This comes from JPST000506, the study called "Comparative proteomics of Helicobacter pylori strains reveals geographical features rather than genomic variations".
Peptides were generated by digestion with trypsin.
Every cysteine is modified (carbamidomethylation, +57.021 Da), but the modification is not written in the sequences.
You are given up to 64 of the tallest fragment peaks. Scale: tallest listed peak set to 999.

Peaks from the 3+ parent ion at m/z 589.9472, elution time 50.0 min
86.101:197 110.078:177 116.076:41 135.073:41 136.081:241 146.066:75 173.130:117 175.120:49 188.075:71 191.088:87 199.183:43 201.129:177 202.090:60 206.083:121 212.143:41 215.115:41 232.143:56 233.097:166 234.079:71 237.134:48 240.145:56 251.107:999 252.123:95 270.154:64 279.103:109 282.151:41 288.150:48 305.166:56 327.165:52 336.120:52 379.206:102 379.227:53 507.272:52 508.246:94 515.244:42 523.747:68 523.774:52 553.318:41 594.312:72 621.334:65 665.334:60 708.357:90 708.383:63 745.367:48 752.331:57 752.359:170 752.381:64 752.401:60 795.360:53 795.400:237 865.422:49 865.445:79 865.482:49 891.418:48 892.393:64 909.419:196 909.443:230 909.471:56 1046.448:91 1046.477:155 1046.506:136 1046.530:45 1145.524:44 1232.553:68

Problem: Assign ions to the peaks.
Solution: 251.107 (a2), 795.400 (y7), 909.443 (y8), 1046.506 (y9), 279.103 (b2), 379.206 (y3), 508.246 (y4), 708.357 (y6), 523.747 (y9²⁺), 1232.553 (y11), 621.334 (y5), 892.393 (y8-NH3), 232.143 (y2), 336.120 (b3), 175.120 (y1), 237.134 (int VH), 288.150 (int SLS), 745.367 (y14²⁺), 891.418 (y8-H2O), 515.244 (y9-NH3²⁺), 215.115 (y2-NH3)

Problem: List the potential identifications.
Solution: DYGSLSVHNSSIEFGR 99%
Probably mixed in: SLIISASGGAFR, 2+, precursor 589.83. Ions: 507.272 (y5), 665.334 (y7), 752.359 (y8), 865.445 (y9)